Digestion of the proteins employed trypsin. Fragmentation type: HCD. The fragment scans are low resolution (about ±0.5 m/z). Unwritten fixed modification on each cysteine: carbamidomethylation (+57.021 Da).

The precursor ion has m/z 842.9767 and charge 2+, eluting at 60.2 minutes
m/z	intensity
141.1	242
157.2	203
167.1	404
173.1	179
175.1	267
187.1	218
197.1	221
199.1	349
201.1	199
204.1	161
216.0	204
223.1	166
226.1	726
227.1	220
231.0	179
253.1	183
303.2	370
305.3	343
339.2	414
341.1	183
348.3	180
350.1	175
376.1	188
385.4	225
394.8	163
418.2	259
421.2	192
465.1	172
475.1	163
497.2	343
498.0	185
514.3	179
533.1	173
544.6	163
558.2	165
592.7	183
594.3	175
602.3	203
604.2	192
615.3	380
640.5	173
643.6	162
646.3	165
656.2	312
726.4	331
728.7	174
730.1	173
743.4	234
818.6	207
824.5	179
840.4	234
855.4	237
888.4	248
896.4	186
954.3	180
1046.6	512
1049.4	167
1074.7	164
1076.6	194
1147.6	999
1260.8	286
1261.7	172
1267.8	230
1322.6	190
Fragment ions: y2 +GK 204.1, y3 +T 305.3, y4 +L 418.2, y5 +D 533.1, y6 +I 646.3, y8 +EL 888.4, y10 +SA 1046.6, y11 +T 1147.6, y12 +L 1260.8, y14(2+) +PQ 743.4, b7 726.4, b12 1267.8, y2-NH3 187.1, y12 iso1 1261.7
Proposed sequence: KAPQLTSAELIDLTGK
Estimated confidence: very high, 99%
Elemental formula: C74H129N19O25 | Precursor mass error: -1.1 ppm | Bond coverage: 11 of 15